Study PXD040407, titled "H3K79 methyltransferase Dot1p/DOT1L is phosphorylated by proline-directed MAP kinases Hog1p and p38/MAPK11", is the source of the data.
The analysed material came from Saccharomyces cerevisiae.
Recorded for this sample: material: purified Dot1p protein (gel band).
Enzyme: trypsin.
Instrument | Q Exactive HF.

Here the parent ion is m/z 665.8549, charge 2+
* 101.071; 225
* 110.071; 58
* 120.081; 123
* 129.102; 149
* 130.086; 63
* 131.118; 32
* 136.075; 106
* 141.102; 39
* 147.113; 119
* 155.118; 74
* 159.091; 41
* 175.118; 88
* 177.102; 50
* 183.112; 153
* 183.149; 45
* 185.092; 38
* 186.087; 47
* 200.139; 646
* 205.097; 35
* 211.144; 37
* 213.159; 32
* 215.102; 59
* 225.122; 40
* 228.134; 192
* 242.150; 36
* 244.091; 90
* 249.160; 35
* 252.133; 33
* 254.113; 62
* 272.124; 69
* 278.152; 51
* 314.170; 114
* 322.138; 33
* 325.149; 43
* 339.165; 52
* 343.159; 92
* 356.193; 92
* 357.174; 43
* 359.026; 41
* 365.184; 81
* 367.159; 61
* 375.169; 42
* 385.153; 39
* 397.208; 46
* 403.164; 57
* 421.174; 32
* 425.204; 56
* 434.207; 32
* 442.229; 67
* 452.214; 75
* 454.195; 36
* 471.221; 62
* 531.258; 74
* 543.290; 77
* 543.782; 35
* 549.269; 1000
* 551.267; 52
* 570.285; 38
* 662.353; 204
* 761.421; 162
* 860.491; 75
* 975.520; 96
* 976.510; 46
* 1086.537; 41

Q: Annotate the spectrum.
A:
  147.113 y1 +K
  278.152 y2 +M
  365.184 y3 +S
  452.214 y4 +S
  549.269 y5 +P
  662.353 y6 +I
  761.421 y7 +V
  860.491 y8 +V
  975.520 y9 +D
  228.134 b2 +NL
  356.193 b3 +Q
  471.221 b4 +D
  570.285 b5 +V
  129.102 y1-H2O
  130.086 y1-NH3
  434.207 y4-H2O
  531.258 y5-H2O
  1086.537 y10-NH3
  543.290 y10-H2O++
  543.782 y10-NH3++
  339.165 b3-NH3
  454.195 b4-NH3
  200.139 a2
  183.149 internal IP-CO
  185.092 internal PS
  211.144 internal IP
  213.159 internal VI
  215.102 internal DV
  242.150 internal LQ
  244.091 internal QD
  254.113 internal PSS-H2O
  272.124 internal PSS
  314.170 internal DVV
  343.159 internal QDV
  357.174 internal LQD
  403.164 internal PSSM
  442.229 internal QDVV
  101.071 imm(Q)

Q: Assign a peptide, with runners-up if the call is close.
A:
#1 NLQDVVIPSSMK (prob. 0.99)

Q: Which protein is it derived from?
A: Protein HBT1 (HBT1, Q07653), residues 497 to 508.